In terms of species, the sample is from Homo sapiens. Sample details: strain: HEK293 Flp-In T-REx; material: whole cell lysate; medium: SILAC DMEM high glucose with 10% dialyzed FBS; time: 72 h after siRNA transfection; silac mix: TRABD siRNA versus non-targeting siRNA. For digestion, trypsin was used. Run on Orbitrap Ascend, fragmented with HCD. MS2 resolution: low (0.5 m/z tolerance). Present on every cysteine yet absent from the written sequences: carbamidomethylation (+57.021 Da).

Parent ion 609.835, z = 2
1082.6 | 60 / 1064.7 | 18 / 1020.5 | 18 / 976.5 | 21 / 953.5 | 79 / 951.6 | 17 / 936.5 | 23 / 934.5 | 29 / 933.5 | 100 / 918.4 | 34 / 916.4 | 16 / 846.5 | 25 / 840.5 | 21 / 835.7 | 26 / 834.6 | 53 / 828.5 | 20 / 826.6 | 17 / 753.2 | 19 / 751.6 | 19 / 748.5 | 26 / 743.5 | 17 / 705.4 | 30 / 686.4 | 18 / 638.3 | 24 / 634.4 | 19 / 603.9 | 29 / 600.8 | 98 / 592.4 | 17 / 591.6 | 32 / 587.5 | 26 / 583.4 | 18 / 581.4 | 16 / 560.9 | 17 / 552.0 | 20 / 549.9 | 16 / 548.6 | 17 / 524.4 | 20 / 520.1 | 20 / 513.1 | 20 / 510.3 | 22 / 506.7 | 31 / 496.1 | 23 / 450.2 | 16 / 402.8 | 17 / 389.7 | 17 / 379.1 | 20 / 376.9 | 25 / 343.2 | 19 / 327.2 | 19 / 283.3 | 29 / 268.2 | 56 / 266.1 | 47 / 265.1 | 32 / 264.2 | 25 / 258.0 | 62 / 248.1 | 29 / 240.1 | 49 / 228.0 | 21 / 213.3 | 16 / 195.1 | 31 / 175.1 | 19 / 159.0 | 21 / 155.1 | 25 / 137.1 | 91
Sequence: K[Label:13C(6)15N(2)]ESDLNGAQIK[Label:13C(6)15N(2)]
Estimated probability: 0.99
Other candidates: none in contention
Explained intensity: 39%
Backbone bonds with an ion: 6 of 10
Protein match: Lamin-B1 (LMNB1, P20700)
Taxon: Homo sapiens
Peaks accounted for:
y1-H2O	137.1
y1	155.1
b2-H2O	248.1
b2	266.1
y2	268.2
b4-H2O	450.2
b5	581.4
precursor-H2O++	600.8
y6	638.3
y7	751.6
b9-H2O	933.5
b9-H2O isotope	934.5
y9-NH3	936.5
b9	951.6
y9	953.5
y10	1082.6